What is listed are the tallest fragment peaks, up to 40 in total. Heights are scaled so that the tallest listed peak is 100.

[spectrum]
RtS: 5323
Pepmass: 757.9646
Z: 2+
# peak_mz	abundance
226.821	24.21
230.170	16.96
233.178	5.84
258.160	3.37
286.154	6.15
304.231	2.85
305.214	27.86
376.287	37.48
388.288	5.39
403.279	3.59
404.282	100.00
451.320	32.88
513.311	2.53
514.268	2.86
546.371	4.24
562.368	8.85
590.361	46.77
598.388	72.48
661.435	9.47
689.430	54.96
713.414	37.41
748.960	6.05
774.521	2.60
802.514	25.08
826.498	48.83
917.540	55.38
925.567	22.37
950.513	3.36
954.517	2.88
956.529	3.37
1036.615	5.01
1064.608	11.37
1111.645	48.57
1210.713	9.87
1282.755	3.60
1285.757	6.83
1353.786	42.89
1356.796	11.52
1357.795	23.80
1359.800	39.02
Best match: [TMTpro]-VWVLDFK[TMTpro]
Confidence: 99%
Explained intensity: 76%
Bond coverage: 6 of 6
Observed mass: 1513.915 Da
Assignments: 258.160 int WV-CO; 286.154 int WV; 305.214 intact tag; 376.287 a1; 404.282 b1; 451.320 y1; 514.268 int WVLD; 562.368 a2; 590.361 b2; 598.388 y2; 661.435 a3; 689.430 b3; 713.414 y3; 748.960 precursor-H2O++; 774.521 a4; 802.514 b4; 826.498 y4; 917.540 b5; 925.567 y5; 1036.615 a6; 1064.608 b6; 1111.645 y6

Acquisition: The proteins underwent trypsin digestion. Instrument: Orbitrap Fusion Lumos.